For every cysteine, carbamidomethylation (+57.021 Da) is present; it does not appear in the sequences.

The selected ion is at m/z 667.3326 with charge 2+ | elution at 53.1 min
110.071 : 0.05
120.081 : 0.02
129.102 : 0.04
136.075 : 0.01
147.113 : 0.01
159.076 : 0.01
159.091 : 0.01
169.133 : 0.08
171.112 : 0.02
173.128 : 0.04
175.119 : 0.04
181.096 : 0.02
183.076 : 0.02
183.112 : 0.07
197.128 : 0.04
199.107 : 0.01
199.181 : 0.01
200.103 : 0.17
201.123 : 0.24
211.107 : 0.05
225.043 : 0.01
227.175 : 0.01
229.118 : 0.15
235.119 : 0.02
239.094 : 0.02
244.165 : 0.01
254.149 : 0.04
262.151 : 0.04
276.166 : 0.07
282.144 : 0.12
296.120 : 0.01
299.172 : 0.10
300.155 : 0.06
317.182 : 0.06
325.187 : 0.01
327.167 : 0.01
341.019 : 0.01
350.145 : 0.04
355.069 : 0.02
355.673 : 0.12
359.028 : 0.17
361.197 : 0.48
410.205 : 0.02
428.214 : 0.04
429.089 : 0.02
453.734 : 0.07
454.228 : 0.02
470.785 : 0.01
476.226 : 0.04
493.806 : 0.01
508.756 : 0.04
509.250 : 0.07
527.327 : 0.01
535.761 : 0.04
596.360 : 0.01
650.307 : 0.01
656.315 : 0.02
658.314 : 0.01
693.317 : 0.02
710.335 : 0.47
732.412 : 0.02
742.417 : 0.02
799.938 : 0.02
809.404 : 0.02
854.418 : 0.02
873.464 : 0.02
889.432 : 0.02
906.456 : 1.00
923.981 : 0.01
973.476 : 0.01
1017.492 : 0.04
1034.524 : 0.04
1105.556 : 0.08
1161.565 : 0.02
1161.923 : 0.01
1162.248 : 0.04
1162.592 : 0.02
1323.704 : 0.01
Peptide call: EVAQPVPHDWR
Assignment confidence: high, 99%
PTMs: none
Elemental formula: C60H88N18O17
Explained intensity: 77%
Taxon: Homo sapiens
Measured neutral mass: 1332.651 Da
Matched peaks: imm H 110.071; imm W 159.091; int(PV-CO) 169.133; int(VA) 171.112; y1 175.119; int(PV) 197.128; int(AQ) 200.103; a2 201.123; b2-H2O 211.107; b2 229.118; int(PH) 235.119; b3-H2O 282.144; int(VAQ) 299.172; b3 300.155; int(QPV) 325.187; int(PHD) 350.145; y5(2+) 355.673; y2 361.197; b4-H2O 410.205; b4 428.214; y7(2+) 453.734; y3 476.226; y8-H2O(2+) 508.756; y8-NH3(2+) 509.250; y5-NH3 693.317; y5 710.335; y6 809.404; y7-NH3 889.432; y7 906.456; b9 973.476; y8-NH3 1017.492; y8 1034.524; y9 1105.556

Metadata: This sample is of Homo sapiens origin. Peptide fragmentation: HCD.